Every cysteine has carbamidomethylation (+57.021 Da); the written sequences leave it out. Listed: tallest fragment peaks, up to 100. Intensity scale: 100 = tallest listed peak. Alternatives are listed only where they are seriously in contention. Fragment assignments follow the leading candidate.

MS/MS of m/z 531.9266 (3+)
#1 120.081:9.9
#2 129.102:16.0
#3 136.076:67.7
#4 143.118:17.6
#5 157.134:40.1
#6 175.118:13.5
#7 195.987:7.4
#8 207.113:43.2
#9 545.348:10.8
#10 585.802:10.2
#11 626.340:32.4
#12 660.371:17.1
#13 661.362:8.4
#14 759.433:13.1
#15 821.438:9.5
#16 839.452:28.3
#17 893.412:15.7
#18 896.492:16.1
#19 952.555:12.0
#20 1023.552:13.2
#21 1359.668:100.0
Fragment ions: 175.118: y(1) +R | 545.348: y(5) | 660.371: y(6) +N[+0.9840] | 759.433: y(7) +V | 896.492: y(8) +H | 1359.668: y(12) | 585.802: y(10)-NH3 2+ | 207.113: a(2) | 136.076: imm Y
Best hit: AYGDQYHVN[+0.9840]LTGVR
Reliability: very likely, 90%
Next best: none
Mods: deamidation on N9 | Mass error: -0.2 ppm | Backbone bonds with an ion: 6 of 13 | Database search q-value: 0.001 | Order taken from the database: A1-Y2, G3-Y6, L10-V13

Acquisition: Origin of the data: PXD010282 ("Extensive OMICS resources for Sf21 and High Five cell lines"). Species listed for the study: Spodoptera frugiperda and Trichoplusia ni. Sample conditions: strain: High Five; material: cells; extract: tryptic peptides, high pH reversed-phase prefractionated; method: MaxQuant Andromeda peak list, HCD FTMS. Digestion protease: trypsin. Fragment m/z values are singly charged equivalents where a charge could be assigned, and as recorded otherwise.